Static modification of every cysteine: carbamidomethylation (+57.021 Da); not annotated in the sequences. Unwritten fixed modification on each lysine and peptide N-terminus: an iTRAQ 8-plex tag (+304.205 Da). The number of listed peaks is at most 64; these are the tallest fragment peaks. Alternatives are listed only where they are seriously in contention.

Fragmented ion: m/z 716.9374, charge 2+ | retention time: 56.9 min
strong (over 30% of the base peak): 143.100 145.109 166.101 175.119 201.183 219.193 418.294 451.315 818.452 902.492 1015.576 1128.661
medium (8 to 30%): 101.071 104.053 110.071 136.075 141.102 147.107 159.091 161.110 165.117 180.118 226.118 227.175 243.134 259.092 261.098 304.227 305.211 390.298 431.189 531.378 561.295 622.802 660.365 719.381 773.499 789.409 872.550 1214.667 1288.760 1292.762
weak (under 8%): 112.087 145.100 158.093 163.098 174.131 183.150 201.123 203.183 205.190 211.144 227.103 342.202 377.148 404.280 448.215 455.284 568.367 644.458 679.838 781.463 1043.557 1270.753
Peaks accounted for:
175.119: y1
448.215: y4
561.295: y5
660.365: y6
789.409: y7
902.492: y8
1015.576: y9
418.294: b1
531.378: b2
644.458: b3
773.499: b4
158.093: y1-NH3
431.189: y4-NH3
390.298: a1
342.202: int(LEV)
455.284: int(LLEV)
112.087: imm. R-NH3
305.211: tag ion
Top hit: LLLEVISGER
Confidence: very strong
Lower-ranked matches: -
PTMs: only the fixed ones
Formula: C57[13C]7H113N16[15N]O19
Stretches of unproven order: S7-E9

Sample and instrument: Protein digestion was performed with trypsin. Instrument used: Q Exactive.